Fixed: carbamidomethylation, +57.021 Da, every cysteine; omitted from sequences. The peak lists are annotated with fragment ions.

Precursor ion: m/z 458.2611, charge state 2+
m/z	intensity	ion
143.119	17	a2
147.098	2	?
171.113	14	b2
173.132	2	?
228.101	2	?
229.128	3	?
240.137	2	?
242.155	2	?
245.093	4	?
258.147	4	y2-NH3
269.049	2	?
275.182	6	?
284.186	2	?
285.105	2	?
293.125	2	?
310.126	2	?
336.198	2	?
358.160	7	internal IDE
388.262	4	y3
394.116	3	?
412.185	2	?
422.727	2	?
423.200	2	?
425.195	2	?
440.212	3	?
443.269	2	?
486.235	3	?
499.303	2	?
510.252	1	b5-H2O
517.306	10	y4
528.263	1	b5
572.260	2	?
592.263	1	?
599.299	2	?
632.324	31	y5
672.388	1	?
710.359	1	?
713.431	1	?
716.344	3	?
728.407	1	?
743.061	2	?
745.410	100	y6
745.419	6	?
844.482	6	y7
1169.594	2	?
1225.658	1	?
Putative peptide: AVIDELQK
Confidence: almost certain
Modifications: none; Elemental formula: C40H70N10O14; Calculated mass: 914.5073 Da; Measured neutral mass: 914.508 Da; Order taken from the database: L6-K8

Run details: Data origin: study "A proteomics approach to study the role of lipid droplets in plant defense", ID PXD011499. The sample derives from Arabidopsis thaliana. Enzyme: trypsin. Spectrometer: TripleTOF 5600.